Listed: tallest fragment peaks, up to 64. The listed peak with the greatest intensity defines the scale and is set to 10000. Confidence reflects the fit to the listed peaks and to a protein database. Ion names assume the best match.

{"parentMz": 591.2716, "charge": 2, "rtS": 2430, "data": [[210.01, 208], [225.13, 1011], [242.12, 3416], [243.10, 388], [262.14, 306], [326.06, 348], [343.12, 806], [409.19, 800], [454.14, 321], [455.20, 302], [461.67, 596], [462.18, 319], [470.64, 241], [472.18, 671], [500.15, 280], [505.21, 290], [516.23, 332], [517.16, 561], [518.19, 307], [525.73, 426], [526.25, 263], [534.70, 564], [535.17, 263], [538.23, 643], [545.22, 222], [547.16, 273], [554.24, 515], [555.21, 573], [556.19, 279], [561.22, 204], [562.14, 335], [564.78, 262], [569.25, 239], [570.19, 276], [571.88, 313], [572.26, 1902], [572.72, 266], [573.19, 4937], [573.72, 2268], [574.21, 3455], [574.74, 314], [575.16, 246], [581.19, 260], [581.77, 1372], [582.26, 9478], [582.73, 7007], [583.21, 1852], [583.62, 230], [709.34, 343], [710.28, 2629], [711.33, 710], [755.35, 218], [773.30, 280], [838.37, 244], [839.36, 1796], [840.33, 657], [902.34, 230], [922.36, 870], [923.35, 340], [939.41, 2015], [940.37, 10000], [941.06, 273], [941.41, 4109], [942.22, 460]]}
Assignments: 262.14 y2, 409.19 y3, 538.23 y4, 710.28 y6, 839.36 y7, 940.37 y8, 242.12 b2, 343.12 b3, 472.18 b4, 773.30 b7, 922.36 y8-H2O, 225.13 b2-NH3, 326.06 b3-NH3, 454.14 b4-H2O, 569.25 b5-H2O, 570.19 b5-NH3, 755.35 b7-H2O, 902.34 b8-H2O, 582.26 precursor-H2O 2+, 711.33 y6 13C, 840.33 y7 13C
Shortlist:
#1 LQTEN(deam)GEFSR (0.98)
Modified residues: deamidation on N5; Chemical formula: C49H76N14O20; Calculated mass: 1180.5360 Da; Mass error: -6.2 ppm; Explained intensity: 47%

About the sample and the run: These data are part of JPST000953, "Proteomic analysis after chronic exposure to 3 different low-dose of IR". Conditions of this sample: organism: Oryzias latipes; material: whole body. Protein cleavage by trypsin. MS2 resolution: low (0.5 m/z tolerance).